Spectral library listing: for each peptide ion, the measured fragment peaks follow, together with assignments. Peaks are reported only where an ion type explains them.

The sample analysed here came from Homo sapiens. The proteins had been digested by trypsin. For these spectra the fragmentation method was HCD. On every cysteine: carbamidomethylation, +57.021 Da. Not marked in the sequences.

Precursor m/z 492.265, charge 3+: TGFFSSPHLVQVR
110.071 5 imm H
120.081 100 imm F
131.081 12 a2+
159.077 16 b2+
175.119 6 y1+
177.103 9 int GF-CO
205.096 3 int GF
235.121 7 int PH
267.149 13 int FF-CO
295.146 5 int FF
306.146 5 b3+
376.232 16 y6++
402.245 5 y3+
424.759 28 y7++
459.269 4 y8-H2O++
468.275 8 y8++
501.315 14 y4+
511.791 15 y9++
576.322 2 y10-H2O++
585.325 23 y10++
614.398 21 y5+
658.860 6 y11++
687.369 6 y12++
687.874 6 y12++ M+1
751.454 8 y6+
848.509 20 y7+
935.545 6 y8+
1022.576 9 y9+
Confidence in the match: secure

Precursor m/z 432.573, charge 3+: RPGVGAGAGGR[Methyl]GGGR
112.087 15 imm R-NH3
155.081 5 int PG
157.109 19 y1-H2O+
175.118 3 y1+
250.139 6 y5-NH3++
298.169 3 b7++
346.183 14 y4+
380.539 9 y14+++
426.568 27 p-H2O+++
426.898 100 p-NH3+++
443.734 7 y11++
450.241 2 b5-NH3+
467.271 5 b5+
521.779 12 y13++
538.308 3 b6+
561.298 7 b14++
561.794 10 y14-NH3++
570.305 72 y14++
578.301 2 b7-NH3+
595.328 11 b7+
613.315 7 y7-NH3+
666.364 2 b8+
723.391 2 b9+
Confidence in the match: secure

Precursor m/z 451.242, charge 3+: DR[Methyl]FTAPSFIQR
120.081 56 imm F
157.097 9 int PS-CO
167.080 3 int PS-H2O
175.119 21 y1+
185.092 9 int PS
258.631 10 b4-H2O++
268.139 3 b2-H2O+
269.124 5 b2-NH3+
286.151 19 b2+
303.178 34 y2+
365.202 3 y6-H2O++
374.210 52 y6++
416.261 43 y3+
433.216 3 b3+
506.272 8 a4+
516.256 28 b4-H2O+
534.265 33 b4+
563.331 45 y4+
577.309 70 a5+
587.290 4 b5-H2O+
605.304 100 b5+
650.362 84 y5+
729.401 24 y6-H2O+
747.414 45 y6+
771.375 12 b7-H2O+
789.384 12 b7+
936.452 3 b8+
Confidence in the match: secure